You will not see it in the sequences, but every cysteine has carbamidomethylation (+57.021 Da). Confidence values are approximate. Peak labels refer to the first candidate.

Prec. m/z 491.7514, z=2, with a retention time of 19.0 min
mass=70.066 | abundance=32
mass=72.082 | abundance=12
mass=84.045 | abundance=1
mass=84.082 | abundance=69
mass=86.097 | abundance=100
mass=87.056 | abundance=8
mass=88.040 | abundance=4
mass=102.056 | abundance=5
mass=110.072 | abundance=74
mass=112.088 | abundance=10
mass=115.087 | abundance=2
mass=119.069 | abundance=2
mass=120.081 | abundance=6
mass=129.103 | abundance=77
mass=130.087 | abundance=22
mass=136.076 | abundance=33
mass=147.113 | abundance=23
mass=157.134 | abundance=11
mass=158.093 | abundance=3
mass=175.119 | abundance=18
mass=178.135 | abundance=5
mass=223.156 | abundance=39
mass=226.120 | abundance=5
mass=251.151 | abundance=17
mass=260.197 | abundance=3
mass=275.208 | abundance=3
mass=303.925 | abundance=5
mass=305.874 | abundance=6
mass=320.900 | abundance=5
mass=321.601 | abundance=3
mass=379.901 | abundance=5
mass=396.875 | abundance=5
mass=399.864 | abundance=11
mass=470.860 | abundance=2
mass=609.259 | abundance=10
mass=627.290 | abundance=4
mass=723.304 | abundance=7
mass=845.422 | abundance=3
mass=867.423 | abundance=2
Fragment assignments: 147.11 (y1 +K), 260.20 (y2 +L), 251.15 (b2 +HI), 609.26 (b5 +END), 723.30 (b6 +N), 129.10 (y1-18), 130.09 (y1-17), 223.16 (a2), 84.05 (immonium E-18), 84.08 (immonium K-17), 86.10 (immonium L/I), 87.06 (immonium N), 88.04 (immonium D), 102.06 (immonium E), 110.07 (immonium H)
Proposed sequence: HIENDNLK
Reliability: confident
Formula: C41H67N13O15; Calculated mass: 981.4880 Da; Error: +0.3 ppm; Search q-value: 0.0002; Measured neutral mass: 981.488 Da

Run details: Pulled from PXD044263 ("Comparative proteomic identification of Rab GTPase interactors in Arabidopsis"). Sample from Arabidopsis thaliana. Sample details: strain: Col-0; material: roots; treatment: naphthyl acetic acid; dose: 5 µM; time: 3 days after treatment (17 days growth); medium: 0.3x Murashige and Skoog, 1% sucrose, liquid; extract: anti-GFP co-immunoprecipitation of crosslinked microsomes. Proteins were cut into peptides with trypsin. Which instrument? Q Exactive.